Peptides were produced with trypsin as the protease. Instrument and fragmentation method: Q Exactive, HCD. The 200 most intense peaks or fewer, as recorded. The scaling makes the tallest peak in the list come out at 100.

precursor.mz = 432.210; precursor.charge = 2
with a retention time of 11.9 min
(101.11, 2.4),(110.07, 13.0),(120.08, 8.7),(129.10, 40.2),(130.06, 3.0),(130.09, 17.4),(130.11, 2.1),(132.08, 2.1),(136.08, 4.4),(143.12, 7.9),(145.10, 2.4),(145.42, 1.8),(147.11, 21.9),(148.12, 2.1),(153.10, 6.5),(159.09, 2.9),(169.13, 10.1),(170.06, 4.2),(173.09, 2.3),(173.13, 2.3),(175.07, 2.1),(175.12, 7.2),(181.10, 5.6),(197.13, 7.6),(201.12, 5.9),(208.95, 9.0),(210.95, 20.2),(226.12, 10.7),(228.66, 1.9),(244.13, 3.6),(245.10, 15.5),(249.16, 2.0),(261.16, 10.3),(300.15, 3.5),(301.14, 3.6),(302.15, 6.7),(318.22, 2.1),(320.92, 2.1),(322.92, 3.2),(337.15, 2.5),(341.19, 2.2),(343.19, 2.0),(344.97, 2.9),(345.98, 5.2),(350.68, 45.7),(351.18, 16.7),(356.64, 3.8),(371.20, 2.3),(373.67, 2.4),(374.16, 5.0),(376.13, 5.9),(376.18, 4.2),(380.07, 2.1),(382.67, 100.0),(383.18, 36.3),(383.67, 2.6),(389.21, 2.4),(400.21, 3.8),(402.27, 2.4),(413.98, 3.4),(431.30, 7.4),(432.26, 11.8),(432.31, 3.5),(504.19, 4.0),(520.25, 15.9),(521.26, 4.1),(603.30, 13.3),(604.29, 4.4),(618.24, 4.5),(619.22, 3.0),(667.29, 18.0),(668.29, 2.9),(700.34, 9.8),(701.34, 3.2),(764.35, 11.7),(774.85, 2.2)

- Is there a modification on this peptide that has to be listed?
  Yes. The peptide carries the following: oxidation on M3.

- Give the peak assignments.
  147.11 (y1 +K); 261.16 (y2 +N); 389.21 (y3 +Q); 520.25 (y4 +M); 667.29 (y5 +M[+15.9949]); 764.35 (y6 +P); 382.67 (y6^2+); 197.13 (b2 +VP); 129.10 (y1-18); 130.09 (y1-17); 244.13 (y2-17); 603.30 (y5-64); 700.34 (y6-64); 350.68 (y6-64^2+); 374.16 (y6-17^2+); 169.13 (a2); 400.21 (prec-64^2+); 376.13 (internal PM[+15.9949]M); 504.19 (internal PM[+15.9949]MQ); 618.24 (internal PM[+15.9949]MQN); 101.11 (K immonium); 130.11 (y1-18 isotope); 148.12 (y1 isotope); 351.18 (y6-64^2+ isotope); 383.18 (y6^2+ isotope); 383.67 (y6^2+ 2nd isotope); 521.26 (y4 isotope); 701.34 (y6-64 isotope)

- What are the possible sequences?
  VPM[+15.9949]MQNK (prob. 0.98)

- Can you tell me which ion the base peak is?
  m/z 382.67 is identified as y6^2+, representing the last 6 residues (PMMQNK), charge 2+.